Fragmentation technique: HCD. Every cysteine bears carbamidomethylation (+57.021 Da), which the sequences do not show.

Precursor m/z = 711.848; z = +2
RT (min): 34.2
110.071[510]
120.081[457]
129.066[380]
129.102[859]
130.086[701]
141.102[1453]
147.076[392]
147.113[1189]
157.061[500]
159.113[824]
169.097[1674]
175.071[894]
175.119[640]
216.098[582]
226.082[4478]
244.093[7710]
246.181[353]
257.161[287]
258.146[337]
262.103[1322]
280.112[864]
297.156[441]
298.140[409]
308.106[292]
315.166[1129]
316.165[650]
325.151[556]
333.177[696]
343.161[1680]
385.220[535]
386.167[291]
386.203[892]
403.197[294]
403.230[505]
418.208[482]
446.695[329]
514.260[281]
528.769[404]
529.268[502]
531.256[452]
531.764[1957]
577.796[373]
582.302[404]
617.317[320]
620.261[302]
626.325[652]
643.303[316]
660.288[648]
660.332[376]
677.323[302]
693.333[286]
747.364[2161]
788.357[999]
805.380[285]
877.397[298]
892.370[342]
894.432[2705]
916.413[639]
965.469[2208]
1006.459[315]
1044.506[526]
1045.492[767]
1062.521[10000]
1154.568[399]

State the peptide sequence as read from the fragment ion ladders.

Neutral precursor mass: 1421.681 Da, from m/z 711.848 at charge 2+.

Series: y; read from: C-terminus; start: water plus a proton (19.018):
y1 147.113: +128.095 = K
y3 403.230: +256.117 = tentatively Q + Q
y5 660.332: +257.102 = a gap that fits A + W, or C(+57.02) + P, or E + Q (order open)
y6 747.364: +87.032 = S
y7 894.432: +147.068 = F
y8 965.469: +71.037 = A
y9 1062.521: +97.052 = P
Delta mass, final y ion to intact peptide (MH+): 360.17 = a gap, not read here

b ions in order from the N-terminus, measured from a proton (1.007):
b2 175.071: +174.064 = tentatively S + S
b3 262.103: +87.032 = S

Given the precursor mass, the b ion at 262.103 and the y ion at 1062.521 break bonds that are 99.07 apart: V

These singly charged ions give only part of the sequence: {174.064}SVPAFS{257.102}{256.117}K.

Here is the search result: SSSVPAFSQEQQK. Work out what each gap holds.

- SS: calculated 174.064, observed 174.064
- QE: calculated 257.101, observed 257.102
- QQ: calculated 256.117, observed 256.117
Peptide mass: 1421.679 Da (calculated).

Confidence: near certain, 99%
Labelled peaks:
y1 147.113
y3 403.230
y5 660.332
y6 747.364
y7 894.432
y8 965.469
y9 1062.521
y9^2 531.764
b2 175.071
b3 262.103
y1-H2O 129.102
y1-NH3 130.086
y2-H2O 257.161
y2-NH3 258.146
y3-H2O 385.220
y3-NH3 386.203
y4-H2O 514.260
y5-NH3 643.303
y9-H2O 1044.506
y9-NH3 1045.492
b2-H2O 157.061
b3-H2O 244.093
b4-H2O 343.161
a2 147.076
internal PA-CO 141.102
internal PA 169.097
internal SQ 216.098
internal PAF 316.165
internal QEQ 386.167
internal PAFS 403.197
internal PAFSQ 531.256
Imm-F 120.081